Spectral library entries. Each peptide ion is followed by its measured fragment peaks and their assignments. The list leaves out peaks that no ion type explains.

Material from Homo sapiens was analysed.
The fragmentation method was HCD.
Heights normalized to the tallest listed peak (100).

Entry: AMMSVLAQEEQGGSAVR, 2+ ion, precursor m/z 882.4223
1131.536 100% <y11>;
1244.622 83% <y12>;
1060.498 58% <y10>;
932.441 42% <y9>;
803.396 30% <y8>;
203.085 26% <b2>;
403.145 24% <b4-H2O>;
546.299 24% <y6>;
674.355 22% <y7>;
502.209 20% <b5-H2O>;
1043.488 19% <y10-H2O M+1>;
175.118 18% <y1>;
1430.731 17% <y14>;
1042.493 16% <y10-H2O>;
1343.689 12% <y13>;
175.090 11% <a2>;
421.156 9% <b4>;
334.124 8% <b3>;
1227.604 8% <y12-NH3>
Chance of being right: 0.99

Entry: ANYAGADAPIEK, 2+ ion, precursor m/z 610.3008
186.087 100% <b2>;
486.292 84% <y4>;
136.076 76% <Y immonium>;
800.415 45% <y8>;
557.328 34% <y5>;
169.061 30% <b2-NH3>;
349.150 27% <b3>;
871.453 27% <y9>;
276.155 27% <y2>;
340.186 21% <int(PIE)>;
258.144 20% <y2-H2O>;
129.102 18% <y1-H2O>;
207.113 15% <int(YA-CO)>;
183.149 15% <int(PI-CO)>;
315.129 13% <int(AGAD)>;
211.144 13% <int(PI)>;
158.092 12% <a2>;
235.107 11% <int(YA)>;
672.356 11% <y6>;
244.092 9% <int(GAD)>;
147.113 9% <y1>;
332.124 8% <b3-NH3>;
129.066 7% <int(AG)>;
389.239 7% <y3>;
1034.512 6% <y10>;
468.280 6% <y4-H2O>;
411.223 5% <int(APIE)>
Chance of being right: 0.99

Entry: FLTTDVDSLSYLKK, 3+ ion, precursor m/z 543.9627
120.081 100% <F immonium>;
233.165 68% <a2>;
953.529 29% <y8>;
129.103 19% <y1-H2O>;
130.086 19% <y1-NH3>;
638.388 19% <y5>;
318.130 14% <int(TTD)>;
261.160 14% <b2>;
300.119 13% <int(TTD-H2O)>;
1167.635 13% <y10>;
838.503 12% <y7>;
136.076 12% <Y immonium>;
1052.599 11% <y9>;
685.368 10% <y12²⁺>;
175.108 9% <int(TT-CO)>;
185.092 9% <int(TT-H2O)>;
203.103 5% <int(TT)>;
147.113 5% <y1>;
634.842 5% <y11²⁺>;
275.207 5% <y2>;
526.803 4% <y9²⁺>;
551.355 4% <y4>;
242.186 3% <int(LK)>;
215.139 3% <int(LT)>;
201.122 3% <int(SL)>
Chance of being right: 0.99